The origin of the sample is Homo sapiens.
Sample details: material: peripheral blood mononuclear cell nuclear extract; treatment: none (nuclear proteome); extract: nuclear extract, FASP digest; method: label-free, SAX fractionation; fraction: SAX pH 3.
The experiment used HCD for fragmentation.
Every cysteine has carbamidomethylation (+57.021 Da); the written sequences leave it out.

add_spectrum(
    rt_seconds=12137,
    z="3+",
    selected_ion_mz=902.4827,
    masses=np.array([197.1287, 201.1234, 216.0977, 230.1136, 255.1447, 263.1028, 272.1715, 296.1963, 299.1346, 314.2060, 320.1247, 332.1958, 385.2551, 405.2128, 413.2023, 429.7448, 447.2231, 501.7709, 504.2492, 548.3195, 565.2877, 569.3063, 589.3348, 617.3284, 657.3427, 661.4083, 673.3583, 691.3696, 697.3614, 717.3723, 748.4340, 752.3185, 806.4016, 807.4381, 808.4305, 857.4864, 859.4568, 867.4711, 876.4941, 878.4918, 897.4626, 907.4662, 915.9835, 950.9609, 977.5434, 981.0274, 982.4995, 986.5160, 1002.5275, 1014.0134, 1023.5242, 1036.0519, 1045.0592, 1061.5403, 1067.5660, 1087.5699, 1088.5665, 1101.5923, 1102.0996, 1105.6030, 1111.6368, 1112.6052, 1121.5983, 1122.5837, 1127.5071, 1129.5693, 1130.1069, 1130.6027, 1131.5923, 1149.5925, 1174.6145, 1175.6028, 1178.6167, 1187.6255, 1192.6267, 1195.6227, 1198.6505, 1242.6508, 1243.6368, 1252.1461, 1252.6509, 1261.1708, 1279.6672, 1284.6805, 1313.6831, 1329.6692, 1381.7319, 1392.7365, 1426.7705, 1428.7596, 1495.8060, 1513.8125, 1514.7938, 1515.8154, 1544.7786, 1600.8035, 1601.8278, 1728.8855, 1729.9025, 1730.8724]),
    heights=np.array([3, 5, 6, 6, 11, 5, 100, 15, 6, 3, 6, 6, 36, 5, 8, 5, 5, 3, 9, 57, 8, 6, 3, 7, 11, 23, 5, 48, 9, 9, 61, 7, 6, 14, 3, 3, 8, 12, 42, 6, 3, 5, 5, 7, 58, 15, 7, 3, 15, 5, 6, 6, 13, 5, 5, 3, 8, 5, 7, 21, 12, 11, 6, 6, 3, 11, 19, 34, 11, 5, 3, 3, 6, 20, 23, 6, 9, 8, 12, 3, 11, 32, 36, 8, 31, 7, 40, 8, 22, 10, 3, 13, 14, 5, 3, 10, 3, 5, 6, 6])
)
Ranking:
* AIFDGIQRPLSDISSQTQSIYIPR (prob. 99%)
Formula: C120H193N33O38 | Monoisotopic mass: 2704.4184 Da | Share of listed intensity explained: 69% | Precursor neutral mass: 2704.426 Da
Identified fragments:
201.1234,int(LS)
216.0977,int(SQ)
230.1136,int(QT)
255.1447,y2-NH3
263.1028,int(FD)
272.1715,y2
320.1247,int(FDG)
332.1958,b3
385.2551,y3
413.2023,int(PLSD)
429.7448,y7-H2O++
447.2231,b4
504.2492,b5
548.3195,y4
589.3348,a6
617.3284,b6
657.3427,b12++
661.4083,y5
748.4340,y6
859.4568,y7-NH3
876.4941,y7
977.5434,y8
981.0274,y17++
1014.0134,b19-H2O++
1036.0519,y18-H2O++
1045.0592,y18++
1087.5699,y9-H2O
1088.5665,y9-NH3
1101.5923,y19++
1102.0996,y19++ M+1
1105.6030,y9
1111.6368,b10
1121.5983,y20-NH3++
1130.1069,y20++
1130.6027,y20++ M+1
1174.6145,y10-H2O
1175.6028,y10-NH3
1178.6167,y21-H2O++
1187.6255,y21++
1192.6267,y10
1198.6505,b11
1252.1461,y22-H2O++
1252.6509,y22-NH3++
1261.1708,y22++
1279.6672,y11
1313.6831,b12
1392.7365,y12
1426.7705,b13
1495.8060,b14-H2O
1513.8125,b14
1600.8035,b15
1728.8855,b16
1729.9025,b16 M+1